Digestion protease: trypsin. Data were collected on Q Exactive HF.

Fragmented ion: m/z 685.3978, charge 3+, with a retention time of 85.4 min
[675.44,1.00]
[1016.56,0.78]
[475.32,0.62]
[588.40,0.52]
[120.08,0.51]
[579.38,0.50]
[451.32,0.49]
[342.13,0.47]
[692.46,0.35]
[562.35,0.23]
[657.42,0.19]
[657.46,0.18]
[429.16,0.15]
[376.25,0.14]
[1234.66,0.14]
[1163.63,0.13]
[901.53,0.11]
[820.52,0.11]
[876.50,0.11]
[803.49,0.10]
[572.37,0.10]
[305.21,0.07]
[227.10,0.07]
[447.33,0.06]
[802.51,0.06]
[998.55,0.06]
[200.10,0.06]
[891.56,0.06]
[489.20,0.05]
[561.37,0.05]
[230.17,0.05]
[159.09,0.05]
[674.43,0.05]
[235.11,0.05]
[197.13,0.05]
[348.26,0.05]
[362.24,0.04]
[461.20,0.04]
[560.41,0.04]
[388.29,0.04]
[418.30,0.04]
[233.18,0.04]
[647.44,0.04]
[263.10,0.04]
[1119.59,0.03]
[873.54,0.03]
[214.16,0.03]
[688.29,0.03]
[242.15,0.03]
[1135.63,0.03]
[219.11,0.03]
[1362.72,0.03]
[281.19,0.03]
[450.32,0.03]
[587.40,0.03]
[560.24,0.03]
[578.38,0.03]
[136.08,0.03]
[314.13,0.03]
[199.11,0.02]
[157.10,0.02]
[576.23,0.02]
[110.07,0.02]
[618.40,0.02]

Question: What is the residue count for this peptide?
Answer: A total of 13 residues.

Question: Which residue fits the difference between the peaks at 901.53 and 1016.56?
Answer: The peaks are 115.03 apart, matching aspartate (D) with residue mass 115.03.

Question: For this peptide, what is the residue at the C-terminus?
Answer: The residue is lysine (K).

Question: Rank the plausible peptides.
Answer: [TMTpro]-GLISPEDFAQLQK[TMTpro] - 99%

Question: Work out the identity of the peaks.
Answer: imm. F 120.08, int. PE-CO 199.11, int. AQ 200.10, int. QL-CO 214.16, int. FA 219.11, int. PE 227.10, int. DF-CO 235.11, int. QL 242.15, int. DF 263.10, cleaved tag 305.21, int. SPE 314.13, int. PED 342.13, b1 362.24, int. SPED 429.16, a2 447.33, y1 451.32, b2 475.32, int. PEDF 489.20, int. PEDFA 560.24, a3 560.41, y2-H2O 561.37, y2-NH3 562.35, y2 579.38, b3 588.40, a4 647.44, b4-H2O 657.42, b4 675.44, int. PEDFAQ 688.29, y3 692.46, y4-H2O 802.51, y4-NH3 803.49, y4 820.52, a6 873.54, y5 891.56, b6 901.53, b7-H2O 998.55, b7 1016.56, y7-H2O 1135.63, b8 1163.63, b9 1234.66, b10 1362.72

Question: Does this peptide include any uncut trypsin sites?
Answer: Missed sites: 0.